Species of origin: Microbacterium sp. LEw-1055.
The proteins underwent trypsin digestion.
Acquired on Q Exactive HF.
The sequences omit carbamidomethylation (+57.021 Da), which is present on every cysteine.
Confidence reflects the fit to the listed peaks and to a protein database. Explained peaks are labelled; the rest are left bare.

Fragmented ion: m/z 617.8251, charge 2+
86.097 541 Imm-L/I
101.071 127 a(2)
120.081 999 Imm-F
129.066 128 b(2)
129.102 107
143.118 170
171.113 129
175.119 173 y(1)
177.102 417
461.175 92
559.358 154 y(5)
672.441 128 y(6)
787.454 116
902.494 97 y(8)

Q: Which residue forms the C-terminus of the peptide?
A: R = arginine.

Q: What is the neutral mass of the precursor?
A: 1233.636 Da. Working: subtract the proton mass 1.00728 from the m/z, then multiply by 2.

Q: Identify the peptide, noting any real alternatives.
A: GAGFDDLTVLAR [very strong]

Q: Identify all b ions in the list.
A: b2.

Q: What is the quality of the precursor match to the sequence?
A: The calculated value is m/z 617.8250, and the resulting error is +0.2 ppm.